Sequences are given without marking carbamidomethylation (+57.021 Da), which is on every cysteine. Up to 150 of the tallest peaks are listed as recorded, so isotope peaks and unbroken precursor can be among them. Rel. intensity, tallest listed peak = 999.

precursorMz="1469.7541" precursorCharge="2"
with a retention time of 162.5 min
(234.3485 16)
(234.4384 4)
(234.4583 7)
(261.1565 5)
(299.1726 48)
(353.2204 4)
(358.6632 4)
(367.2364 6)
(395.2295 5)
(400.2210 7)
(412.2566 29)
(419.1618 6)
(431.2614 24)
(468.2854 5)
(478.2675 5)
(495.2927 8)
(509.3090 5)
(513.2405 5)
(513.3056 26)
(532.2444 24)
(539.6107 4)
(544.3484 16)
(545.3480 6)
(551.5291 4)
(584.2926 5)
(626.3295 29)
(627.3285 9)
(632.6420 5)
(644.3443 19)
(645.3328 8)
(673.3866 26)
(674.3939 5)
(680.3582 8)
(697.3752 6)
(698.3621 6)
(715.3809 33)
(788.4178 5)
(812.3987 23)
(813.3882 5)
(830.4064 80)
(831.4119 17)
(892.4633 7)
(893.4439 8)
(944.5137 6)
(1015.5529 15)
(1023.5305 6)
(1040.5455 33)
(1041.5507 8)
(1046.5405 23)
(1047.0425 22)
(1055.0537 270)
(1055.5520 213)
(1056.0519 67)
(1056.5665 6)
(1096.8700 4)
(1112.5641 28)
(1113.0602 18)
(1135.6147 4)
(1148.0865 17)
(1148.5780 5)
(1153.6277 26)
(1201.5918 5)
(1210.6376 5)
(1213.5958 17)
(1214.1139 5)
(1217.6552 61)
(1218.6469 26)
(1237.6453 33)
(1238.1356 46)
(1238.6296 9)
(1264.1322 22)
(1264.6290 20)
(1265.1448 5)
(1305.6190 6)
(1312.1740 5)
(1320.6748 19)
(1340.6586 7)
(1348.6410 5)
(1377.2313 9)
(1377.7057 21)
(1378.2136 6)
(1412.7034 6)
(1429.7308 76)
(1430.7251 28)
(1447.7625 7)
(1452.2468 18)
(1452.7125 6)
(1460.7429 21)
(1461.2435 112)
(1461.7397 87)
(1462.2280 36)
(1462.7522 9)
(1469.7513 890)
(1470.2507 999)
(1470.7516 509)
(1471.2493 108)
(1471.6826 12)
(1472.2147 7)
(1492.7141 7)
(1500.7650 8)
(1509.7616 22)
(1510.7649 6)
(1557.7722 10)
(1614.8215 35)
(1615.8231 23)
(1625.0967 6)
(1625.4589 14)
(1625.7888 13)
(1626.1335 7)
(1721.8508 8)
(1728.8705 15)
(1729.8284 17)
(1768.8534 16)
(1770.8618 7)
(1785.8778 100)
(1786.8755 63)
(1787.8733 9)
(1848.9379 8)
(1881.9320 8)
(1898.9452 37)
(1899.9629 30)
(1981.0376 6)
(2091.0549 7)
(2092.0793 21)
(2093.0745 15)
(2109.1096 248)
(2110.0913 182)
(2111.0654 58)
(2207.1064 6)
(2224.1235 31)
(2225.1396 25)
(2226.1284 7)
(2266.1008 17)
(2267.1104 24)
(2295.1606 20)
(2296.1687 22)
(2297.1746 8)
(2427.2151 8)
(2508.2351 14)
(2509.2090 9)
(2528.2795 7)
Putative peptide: GQILTMAN[Deamidated]PIIGNGGAPDTTARDELGLNK, probability 99%
Molecular formula: C124H208N36O44S
Monoisotopic mass: 2937.4866 Da
Error: +2.4 ppm
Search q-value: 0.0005
Neutral mass: 2937.494 Da
Fragment assignments: y2 (261.1565) | b3 (299.1726) | b4-17 (395.2295) | b4 (412.2566) | int. TMAN[Deamidated] (419.1618) | y4 (431.2614) | b5-18 (495.2927) | b5 (513.3056) | y5 (544.3484) | y5 M+1 (545.3480) | b6-18 (626.3295) | b6-18 M+1 (627.3285) | b6 (644.3443) | y6 (673.3866) | y6 M+1 (674.3939) | b7-18 (697.3752) | b7-17 (698.3621) | b7 (715.3809) | y7 (788.4178) | b8-18 (812.3987) | b8-17 (813.3882) | b8 (830.4064) | b8 M+1 (831.4119) | y18^2 (893.4439) | y8 (944.5137) | y9 (1015.5529) | b10-17 (1023.5305) | b10 (1040.5455) | b10 M+1 (1041.5507) | y21-17^2 (1046.5405) | y21-17^2 M+1 (1047.0425) | y21^2 (1055.0537) | y21^2 M+1 (1055.5520) | y21^2 M+2 (1056.0519) | y22^2 (1112.5641) | y22^2 M+1 (1113.0602) | b11-18 (1135.6147) | y23^2 (1148.0865) | b11 (1153.6277) | b12 (1210.6376) | y24^2 (1213.5958) | y11 (1217.6552) | y25^2 (1264.1322) | y25^2 M+1 (1264.6290) | y26-17^2 (1312.1740) | y26^2 (1320.6748) | y27^2 (1377.2313) | y13-17 (1412.7034) | y13 (1429.7308) | y13 M+1 (1430.7251) | parent-18^2 (1460.7429) | parent-17^2 (1461.2435) | parent-17^2 M+1 (1461.7397) | parent^2 (1469.7513) | parent^2 M+1 (1470.2507) | parent^2 M+2 (1470.7516) | parent^2 M+3 (1471.2493) | y14 (1500.7650) | b16 (1509.7616) | b16 M+1 (1510.7649) | y15 (1557.7722) | y16 (1614.8215) | y16 M+1 (1615.8231) | b18 (1721.8508) | y17 (1728.8705) | y18-17 (1768.8534) | y18 (1785.8778) | y18 M+1 (1786.8755) | y18 M+2 (1787.8733) | y19-17 (1881.9320) | y19 (1898.9452) | y19 M+1 (1899.9629) | y21-18 (2091.0549) | y21-17 (2092.0793) | y21-17 M+1 (2093.0745) | y21 (2109.1096) | y22-17 (2207.1064) | y22 (2224.1235) | y22 M+1 (2225.1396) | y22 M+2 (2226.1284) | b23 (2266.1008) | b23 M+1 (2267.1104) | y23 (2295.1606) | y23 M+1 (2296.1687) | y23 M+2 (2297.1746) | b25 (2508.2351)

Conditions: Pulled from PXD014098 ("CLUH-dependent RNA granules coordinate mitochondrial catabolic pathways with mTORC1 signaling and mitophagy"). Species of origin: Mus musculus. The sample: material: primary hepatocytes; genotype: liver-specific Cluh knockout. The protein sample was treated with trypsin for digestion. Setup: Q Exactive, HCD.